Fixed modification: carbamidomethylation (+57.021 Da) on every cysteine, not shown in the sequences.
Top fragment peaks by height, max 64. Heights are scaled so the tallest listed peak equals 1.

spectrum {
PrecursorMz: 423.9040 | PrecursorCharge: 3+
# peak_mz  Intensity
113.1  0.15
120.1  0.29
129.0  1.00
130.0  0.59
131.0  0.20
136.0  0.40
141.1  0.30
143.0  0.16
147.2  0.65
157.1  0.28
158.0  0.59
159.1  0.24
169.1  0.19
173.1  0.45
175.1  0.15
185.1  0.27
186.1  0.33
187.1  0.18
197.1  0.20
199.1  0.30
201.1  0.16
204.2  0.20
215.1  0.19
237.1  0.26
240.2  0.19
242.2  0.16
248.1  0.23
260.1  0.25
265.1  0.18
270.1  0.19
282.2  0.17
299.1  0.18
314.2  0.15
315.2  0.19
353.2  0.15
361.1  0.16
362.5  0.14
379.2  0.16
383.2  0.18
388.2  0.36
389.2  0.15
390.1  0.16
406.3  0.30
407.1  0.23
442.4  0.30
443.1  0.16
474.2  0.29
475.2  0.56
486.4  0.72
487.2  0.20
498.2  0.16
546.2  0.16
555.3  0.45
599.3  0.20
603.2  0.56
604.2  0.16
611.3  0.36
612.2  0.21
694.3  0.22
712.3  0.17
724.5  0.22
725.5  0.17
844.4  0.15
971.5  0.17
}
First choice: NAISCIHTIIK
Confidence: almost certain
Lower-ranked matches: none
Modifications: only the fixed ones; Calculated mass: 1268.6911 Da; Explained intensity: 32%; Order taken from the database: N1-A2, T8-I9
Assignments: y1-H2O at 129.0, y8^2+ at 486.4, y1 at 147.2, a2 at 158.0, y5 at 611.3, b2 at 186.1, y4 at 474.2, y2 at 260.1, y6 at 724.5, b2-NH3 at 169.1, b3 at 299.1, y8 at 971.5, y2-H2O or y6^3+ at 242.2, b5 at 546.2, y7^2+ at 443.1, y9^3+ or y6^2+ at 362.5

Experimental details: The sample derives from Plasmodium berghei anka. The sample: strain: ANKA. Fragment m/z values are accurate only to about 0.5.